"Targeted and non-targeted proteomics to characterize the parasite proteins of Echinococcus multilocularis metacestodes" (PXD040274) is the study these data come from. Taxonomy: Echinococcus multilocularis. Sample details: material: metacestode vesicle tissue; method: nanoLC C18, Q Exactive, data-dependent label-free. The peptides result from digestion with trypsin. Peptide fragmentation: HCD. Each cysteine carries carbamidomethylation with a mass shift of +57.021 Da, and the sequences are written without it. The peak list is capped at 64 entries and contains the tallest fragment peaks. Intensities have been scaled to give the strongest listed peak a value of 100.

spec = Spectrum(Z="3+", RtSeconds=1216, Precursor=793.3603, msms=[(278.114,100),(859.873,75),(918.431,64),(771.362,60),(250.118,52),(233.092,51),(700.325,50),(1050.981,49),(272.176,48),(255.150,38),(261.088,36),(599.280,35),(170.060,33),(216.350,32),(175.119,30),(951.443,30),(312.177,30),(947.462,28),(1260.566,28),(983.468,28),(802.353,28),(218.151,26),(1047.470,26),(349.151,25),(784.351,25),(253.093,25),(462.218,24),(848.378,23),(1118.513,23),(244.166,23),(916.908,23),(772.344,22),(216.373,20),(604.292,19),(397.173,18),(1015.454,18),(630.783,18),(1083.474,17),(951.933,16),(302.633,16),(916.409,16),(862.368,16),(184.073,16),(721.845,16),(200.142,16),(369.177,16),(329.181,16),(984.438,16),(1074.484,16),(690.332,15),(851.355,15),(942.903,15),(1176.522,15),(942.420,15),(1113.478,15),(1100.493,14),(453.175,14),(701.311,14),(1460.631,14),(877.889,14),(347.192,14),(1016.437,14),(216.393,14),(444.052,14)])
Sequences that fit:
1. YNAQGRPTGEADAEFATHDEAK - high, 99%
Mods: none
Elemental formula: C100H148N30O38
Precursor error: +0.8 ppm
Matched intensity: 49%
Bond coverage: 14 of 21
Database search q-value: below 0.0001
Source protein: Heterolocus tagous nuclear ribonucleoprotein (EmuJ_000083900, A0A087VXY3)
Species: Echinococcus multilocularis
Precursor neutral mass: 2377.059 Da
Order taken from the database: Y1-N2, G5-R6, P7-E10, A11-D12, A21-K22
Matched peaks: 218.151 [y2] | 347.192 [y3] | 462.218 [y4] | 599.280 [y5] | 700.325 [y6] | 771.362 [y7] | 918.431 [y8] | 1047.470 [y9] | 1118.513 [y10] | 951.443 [y18(2+)] | 1015.454 [y19(2+)] | 1050.981 [y20(2+)] | 278.114 [b2] | 349.151 [b3] | 690.332 [b6] | 1074.484 [b10] | 1260.566 [b12] | 630.783 [b12(2+)] | 1460.631 [b14] | 1016.437 [b19(2+)] | 329.181 [y3-H2O] | 1100.493 [y10-H2O] | 942.420 [y18-H2O(2+)] | 942.903 [y18-NH3(2+)] | 261.088 [b2-NH3] | 250.118 [a2] | 253.093 [internal-HD] | 453.175 [internal-HDEA]